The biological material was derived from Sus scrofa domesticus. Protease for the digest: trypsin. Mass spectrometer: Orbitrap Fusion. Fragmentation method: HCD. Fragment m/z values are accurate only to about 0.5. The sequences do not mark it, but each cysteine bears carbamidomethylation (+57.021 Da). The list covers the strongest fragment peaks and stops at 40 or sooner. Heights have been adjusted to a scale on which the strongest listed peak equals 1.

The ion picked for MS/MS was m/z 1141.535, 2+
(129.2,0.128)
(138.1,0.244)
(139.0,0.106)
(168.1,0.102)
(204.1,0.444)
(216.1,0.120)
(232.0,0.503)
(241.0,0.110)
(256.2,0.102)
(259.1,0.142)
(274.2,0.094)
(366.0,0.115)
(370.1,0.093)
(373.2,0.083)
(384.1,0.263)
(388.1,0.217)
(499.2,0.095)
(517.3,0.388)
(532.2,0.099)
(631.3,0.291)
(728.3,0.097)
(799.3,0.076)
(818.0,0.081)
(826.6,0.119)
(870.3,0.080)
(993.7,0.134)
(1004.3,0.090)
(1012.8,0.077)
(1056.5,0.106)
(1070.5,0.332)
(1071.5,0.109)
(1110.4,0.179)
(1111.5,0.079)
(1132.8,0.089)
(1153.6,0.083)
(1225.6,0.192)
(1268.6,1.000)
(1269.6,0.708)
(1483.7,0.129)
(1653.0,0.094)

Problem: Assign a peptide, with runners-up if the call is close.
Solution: [Acetyl]-SEEENPASKPTPVQDVQGDGR
Confidence in the match: 0.99

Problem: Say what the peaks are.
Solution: y2 +GR 232.0 | y5 +QGD 532.2 | y6 +V 631.3 | y10 1070.5 | y12 +PT 1268.6 | y14 +SK 1483.7 | y19(2+) 1012.8 | b2 +[Acetyl]-SE 259.1 | b3 +E 388.1 | b4 +E 517.3 | b6 +NP 728.3 | b7 +A 799.3 | y11-H2O 1153.6 | b2-H2O 241.0 | b3-H2O 370.1 | b4-H2O 499.2 | y16(2+) or b15(2+) 826.6 | precursor-H2O(2+) 1132.8 | y10 M+1 1071.5 | y12 M+1 1269.6

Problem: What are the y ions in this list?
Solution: y2, y5, y6, y10, y12, y14 and y19.

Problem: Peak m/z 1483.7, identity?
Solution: m/z 1483.7 is y14: the last 14 residues (SKPTPVQDVQGDGR), charge 1+.